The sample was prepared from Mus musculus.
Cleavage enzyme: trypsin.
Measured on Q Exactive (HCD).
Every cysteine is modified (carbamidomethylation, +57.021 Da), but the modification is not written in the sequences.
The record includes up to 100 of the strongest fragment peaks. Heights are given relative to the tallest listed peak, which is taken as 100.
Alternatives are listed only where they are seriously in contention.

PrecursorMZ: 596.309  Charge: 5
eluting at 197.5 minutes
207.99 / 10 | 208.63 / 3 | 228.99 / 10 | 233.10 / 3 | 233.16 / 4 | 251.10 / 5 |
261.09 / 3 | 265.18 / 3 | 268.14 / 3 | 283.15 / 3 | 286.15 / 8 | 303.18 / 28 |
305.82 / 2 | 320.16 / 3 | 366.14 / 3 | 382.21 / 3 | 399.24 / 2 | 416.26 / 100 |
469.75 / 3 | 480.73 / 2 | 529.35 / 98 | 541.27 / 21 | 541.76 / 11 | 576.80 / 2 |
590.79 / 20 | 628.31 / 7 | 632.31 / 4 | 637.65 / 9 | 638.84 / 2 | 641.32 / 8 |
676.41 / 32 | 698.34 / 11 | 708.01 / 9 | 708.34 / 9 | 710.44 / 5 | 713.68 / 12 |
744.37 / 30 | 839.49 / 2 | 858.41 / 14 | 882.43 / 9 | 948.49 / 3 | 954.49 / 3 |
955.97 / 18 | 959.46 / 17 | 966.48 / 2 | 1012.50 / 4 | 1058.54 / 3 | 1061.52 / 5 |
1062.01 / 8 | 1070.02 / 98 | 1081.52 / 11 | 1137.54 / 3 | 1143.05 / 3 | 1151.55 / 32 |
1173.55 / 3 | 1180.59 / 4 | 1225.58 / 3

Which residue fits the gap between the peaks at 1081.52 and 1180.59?
Subtraction gives 99.07, which matches the residue mass of valine (V) (99.07).

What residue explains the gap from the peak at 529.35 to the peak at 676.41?
Gap 147.06: phenylalanine (F), residue mass 147.07.

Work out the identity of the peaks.
- y2, 303.18
- y3, 416.26
- y3 2+, 208.63
- y4, 529.35
- y4 2+, 265.18
- y5, 676.41
- y6, 839.49
- y7, 954.49
- b8, 966.48
- b9, 1081.52
- b9 2+, 541.27
- b10, 1180.59
- b10 2+, 590.79
- b11 2+, 641.32
- b12 2+, 698.34
- b15 2+, 882.43
- b16 2+, 955.97
- b16 3+, 637.65
- b17 2+, 1012.50
- b18 2+, 1070.02
- b18 3+, 713.68
- b19 2+, 1151.55
- y2-NH3, 286.15
- y3-NH3, 399.24
- b8-H2O, 948.49
- b11-H2O 2+, 632.31
- b18-NH3 2+, 1061.52
- b19-NH3 2+, 1143.05
- int. PRDFID, 744.37

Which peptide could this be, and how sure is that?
{"IKEHEESLDVTNPRDFIDYFLIQR": 0.99}